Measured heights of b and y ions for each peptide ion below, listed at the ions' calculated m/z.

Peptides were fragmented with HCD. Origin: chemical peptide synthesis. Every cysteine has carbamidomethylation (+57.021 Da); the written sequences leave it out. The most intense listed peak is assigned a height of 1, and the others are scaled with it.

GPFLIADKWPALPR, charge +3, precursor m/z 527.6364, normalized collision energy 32
553.3456:1.00 y5
528.3181:0.31 b5
456.2929:0.27 y4
277.1765:0.25 y5++
302.1499:0.24 b3
155.0815:0.21 b2
583.8376:0.21 y10++
739.4250:0.18 y6
713.9139:0.16 y12++
415.2340:0.14 b4
640.3797:0.14 y11++
175.1190:0.10 y1
272.1717:0.08 y2
385.2558:0.06 y3
370.2161:0.05 y6++
599.3552:0.05 b6
842.4771:0.05 b8
1053.5840:0.05 y9
491.7771:0.04 y8++
434.2636:0.03 y7++
1028.5564:0.03 b9
867.5200:0.02 y7
982.5469:0.02 y8
514.7818:0.01 b9++

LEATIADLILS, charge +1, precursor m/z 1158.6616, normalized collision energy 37
243.1339:1.00 b2
314.1711:0.56 b3
415.2187:0.55 b4
714.3668:0.27 b7
528.3028:0.16 b5
599.3399:0.05 b6
827.4509:0.04 b8

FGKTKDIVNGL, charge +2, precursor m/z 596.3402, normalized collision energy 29
889.5142:1.00 b8
303.1663:0.61 y3
502.2822:0.46 b9++
189.1234:0.43 y2
530.7929:0.36 b10++
790.4457:0.33 b7
859.4883:0.32 y8
445.2607:0.28 b8++
522.8060:0.27 y10++
494.2953:0.23 y9++
677.3617:0.19 b6
1003.5571:0.16 b9
333.1921:0.15 b3
434.2398:0.14 b4
132.1019:0.13 y1
205.0972:0.12 b2
758.4407:0.10 y7
562.3348:0.09 b5
987.5833:0.09 y9
1044.6047:0.08 y10
395.7265:0.07 b7++
402.2347:0.06 y4
1060.5786:0.06 b10
515.3188:0.05 y5

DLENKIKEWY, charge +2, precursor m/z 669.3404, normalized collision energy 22
578.8035:1.00 b9++
611.8270:0.35 y9++
368.1605:0.31 y2
555.2849:0.29 y8++
229.1183:0.24 b2
970.5204:0.21 b8
713.3828:0.20 b6
625.2980:0.19 y4
738.3821:0.17 y5
182.0812:0.16 y1
358.1609:0.14 b3
490.7636:0.12 y7++
841.4778:0.12 b7
980.5200:0.10 y7
497.2031:0.08 y3
600.2988:0.08 b5
472.2038:0.06 b4
1109.5626:0.06 y8
866.4771:0.05 y6
1156.5997:0.03 b9
485.7638:0.02 b8++